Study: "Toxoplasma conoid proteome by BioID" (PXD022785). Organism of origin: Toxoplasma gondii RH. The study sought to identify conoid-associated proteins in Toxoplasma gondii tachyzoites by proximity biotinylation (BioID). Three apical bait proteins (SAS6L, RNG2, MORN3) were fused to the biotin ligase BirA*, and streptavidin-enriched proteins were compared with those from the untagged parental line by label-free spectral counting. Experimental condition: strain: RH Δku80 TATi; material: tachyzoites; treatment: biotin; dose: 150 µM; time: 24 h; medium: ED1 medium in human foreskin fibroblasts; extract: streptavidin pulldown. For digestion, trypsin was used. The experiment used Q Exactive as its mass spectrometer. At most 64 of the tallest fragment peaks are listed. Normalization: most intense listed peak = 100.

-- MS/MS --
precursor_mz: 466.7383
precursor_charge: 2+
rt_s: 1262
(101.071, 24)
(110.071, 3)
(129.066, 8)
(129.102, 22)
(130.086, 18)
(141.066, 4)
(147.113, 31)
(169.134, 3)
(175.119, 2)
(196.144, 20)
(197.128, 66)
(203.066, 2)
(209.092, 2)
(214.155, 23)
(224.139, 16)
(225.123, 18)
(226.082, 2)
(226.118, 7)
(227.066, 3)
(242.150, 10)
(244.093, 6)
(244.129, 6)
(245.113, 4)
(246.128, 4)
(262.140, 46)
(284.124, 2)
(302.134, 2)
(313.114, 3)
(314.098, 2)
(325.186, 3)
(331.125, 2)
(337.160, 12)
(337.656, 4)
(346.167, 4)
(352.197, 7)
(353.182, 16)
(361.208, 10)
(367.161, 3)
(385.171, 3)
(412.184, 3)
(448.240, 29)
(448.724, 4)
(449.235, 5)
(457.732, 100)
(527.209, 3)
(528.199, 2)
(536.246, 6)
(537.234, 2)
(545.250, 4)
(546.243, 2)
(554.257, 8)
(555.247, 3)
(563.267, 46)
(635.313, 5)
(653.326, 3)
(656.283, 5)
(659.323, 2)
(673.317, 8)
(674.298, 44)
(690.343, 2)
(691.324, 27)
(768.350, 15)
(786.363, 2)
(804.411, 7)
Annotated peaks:
147.113,y1 +K
262.140,y2 +D
361.208,y3 +V
448.240,y4 +S
563.267,y5 +D
691.324,y6 +Q
346.167,y6 2+
804.411,y7 +L
242.150,b2 +QL
786.363,b7
129.102,y1-H2O
130.086,y1-NH3
244.129,y2-H2O
245.113,y2-NH3
546.243,y5-NH3
673.317,y6-H2O
674.298,y6-NH3
337.160,y6-H2O 2+
337.656,y6-NH3 2+
224.139,b2-H2O
225.123,b2-NH3
352.197,b3-H2O
353.182,b3-NH3
554.257,b5-H2O
653.326,b6-H2O
768.350,b7-H2O
101.071,a1
214.155,a2
457.732,precursor-H2O 2+
203.066,int(DS)
244.093,int(QD)
284.124,int(DSV-H2O)
302.134,int(DSV)
313.114,int(QDS-H2O)
331.125,int(QDS)
Putative peptide: QLQDSVDK - 99%
Modified residues: none; Monoisotopic mass: 931.4611 Da; Precursor mass error: +1.0 ppm; Cleavages seen: 7 of 7; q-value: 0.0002; Measured neutral mass: 931.462 Da; Order not fixed by the main ion series: none